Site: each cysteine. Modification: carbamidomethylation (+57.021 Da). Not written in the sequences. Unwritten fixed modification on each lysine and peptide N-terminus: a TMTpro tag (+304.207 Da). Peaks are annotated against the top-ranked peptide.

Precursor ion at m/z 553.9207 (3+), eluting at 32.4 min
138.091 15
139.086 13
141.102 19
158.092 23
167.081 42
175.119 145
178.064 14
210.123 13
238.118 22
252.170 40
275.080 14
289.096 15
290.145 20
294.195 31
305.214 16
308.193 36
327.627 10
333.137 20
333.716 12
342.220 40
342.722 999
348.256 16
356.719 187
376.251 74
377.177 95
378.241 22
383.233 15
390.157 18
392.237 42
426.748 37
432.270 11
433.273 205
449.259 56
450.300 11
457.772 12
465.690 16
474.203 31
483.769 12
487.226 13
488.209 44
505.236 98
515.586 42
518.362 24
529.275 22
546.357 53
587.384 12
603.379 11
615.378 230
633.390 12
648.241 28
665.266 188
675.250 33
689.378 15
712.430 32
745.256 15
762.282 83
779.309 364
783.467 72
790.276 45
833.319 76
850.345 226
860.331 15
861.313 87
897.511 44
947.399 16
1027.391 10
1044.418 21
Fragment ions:
175.12,y1
290.15,y2
377.18,y3
505.24,y4
665.27,y5
333.14,y5++
779.31,y6
390.16,y6++
850.35,y7
947.40,y8
474.20,y8++
376.25,b1
433.27,b2
546.36,b3
158.09,y1-NH3
487.23,y4-H2O
488.21,y4-NH3
648.24,y5-NH3
762.28,y6-NH3
833.32,y7-NH3
465.69,y8-NH3++
615.38,b4-H3PO4
712.43,b5-H3PO4
783.47,b6-H3PO4
897.51,b7-H3PO4
348.26,a1
518.36,a3
275.08,int(NC)
289.10,int(CQ)
305.21,cleaved tag
Candidate: AGLS[+79.9663]PANCQSDR 99%
Formula: C57[13C]7H108N19[15N]2O26PS | Mass error: -0.3 ppm | Explained intensity: 53% | Bonds covered: 11 of 11 | Source protein: Ribosome biogenesis protein BMS1 homolog (BMS1, Q14692) | Position in protein: 549-560 | Observed mass: 1658.740 Da | Residues whose order the peaks leave open: none

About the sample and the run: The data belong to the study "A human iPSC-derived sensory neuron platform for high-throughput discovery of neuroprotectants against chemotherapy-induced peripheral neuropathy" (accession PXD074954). Source organism: Homo sapiens. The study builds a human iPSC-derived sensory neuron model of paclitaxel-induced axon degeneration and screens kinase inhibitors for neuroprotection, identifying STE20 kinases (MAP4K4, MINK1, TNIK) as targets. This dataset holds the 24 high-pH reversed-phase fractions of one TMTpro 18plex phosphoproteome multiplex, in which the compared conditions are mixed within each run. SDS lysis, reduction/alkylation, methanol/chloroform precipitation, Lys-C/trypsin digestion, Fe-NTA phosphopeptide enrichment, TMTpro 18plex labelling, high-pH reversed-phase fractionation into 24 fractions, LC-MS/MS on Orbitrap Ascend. The proteins were cleaved with trypsin. Instrument used: Orbitrap Ascend. Fragmentation used: HCD.